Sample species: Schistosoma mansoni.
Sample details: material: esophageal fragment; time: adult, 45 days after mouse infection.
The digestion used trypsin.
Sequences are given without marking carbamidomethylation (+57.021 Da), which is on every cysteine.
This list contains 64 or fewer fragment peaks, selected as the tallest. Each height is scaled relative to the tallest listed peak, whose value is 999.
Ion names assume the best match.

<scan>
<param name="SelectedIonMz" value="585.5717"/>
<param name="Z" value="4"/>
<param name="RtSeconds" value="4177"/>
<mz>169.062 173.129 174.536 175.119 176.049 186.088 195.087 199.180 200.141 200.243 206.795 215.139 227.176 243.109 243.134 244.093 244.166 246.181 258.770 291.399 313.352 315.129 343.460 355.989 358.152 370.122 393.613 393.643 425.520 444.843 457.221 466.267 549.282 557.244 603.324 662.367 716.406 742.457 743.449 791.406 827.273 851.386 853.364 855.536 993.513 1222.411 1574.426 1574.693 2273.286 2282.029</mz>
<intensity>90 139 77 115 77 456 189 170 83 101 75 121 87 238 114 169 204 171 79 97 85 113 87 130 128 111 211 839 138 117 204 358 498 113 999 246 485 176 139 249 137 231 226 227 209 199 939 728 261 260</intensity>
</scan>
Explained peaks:
y5: 603.32
y6: 716.41
b2: 186.09
y4: 466.27
b3: 243.11
int HGYV: 457.22
y2: 246.18
int HGY: 358.15
b2-NH3: 169.06
Peptide call: NAGFKPTRYIFSQILHGYVK
ID confidence: 90%
Molecular formula: C111H167N29O27; Monoisotopic mass: 2338.2586 Da; Error: -0.4 ppm; Explained intensity: 27%; Cleavages seen: 6 of 19; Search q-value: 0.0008; Residues whose order the peaks leave open: N1-A2, F4-I14, G17-Y18, V19-K20